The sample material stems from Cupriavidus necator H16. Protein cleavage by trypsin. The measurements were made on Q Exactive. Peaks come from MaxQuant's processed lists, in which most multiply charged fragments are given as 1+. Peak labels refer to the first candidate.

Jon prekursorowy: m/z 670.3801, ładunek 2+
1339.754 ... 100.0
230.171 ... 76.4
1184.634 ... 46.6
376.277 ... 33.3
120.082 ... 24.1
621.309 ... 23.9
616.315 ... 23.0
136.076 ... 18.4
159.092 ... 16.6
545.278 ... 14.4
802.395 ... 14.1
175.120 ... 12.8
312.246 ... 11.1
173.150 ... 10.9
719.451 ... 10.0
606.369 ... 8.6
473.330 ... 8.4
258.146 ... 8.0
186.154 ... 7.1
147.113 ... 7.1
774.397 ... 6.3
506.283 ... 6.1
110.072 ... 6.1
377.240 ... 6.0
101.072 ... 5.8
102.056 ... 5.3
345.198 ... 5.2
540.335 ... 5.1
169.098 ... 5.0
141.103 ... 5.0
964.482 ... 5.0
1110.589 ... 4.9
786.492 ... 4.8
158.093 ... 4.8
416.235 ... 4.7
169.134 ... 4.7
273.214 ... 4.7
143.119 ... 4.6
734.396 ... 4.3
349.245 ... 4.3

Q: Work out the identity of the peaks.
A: 102.056 -> E immonium; 120.082 -> F immonium; 230.171 -> intact tag; 349.245 -> a1; 376.277 -> y1; 377.240 -> b1; 506.283 -> b2; 606.369 -> y3; 621.309 -> b3; 719.451 -> y4; 734.396 -> b4; 964.482 -> b6; 1339.754 -> prec

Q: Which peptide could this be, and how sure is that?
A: (tmt)-FEDITEK(tmt) (high, 98%)

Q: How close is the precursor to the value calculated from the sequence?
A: Error in ppm: +1.5 (calculated m/z 670.3791).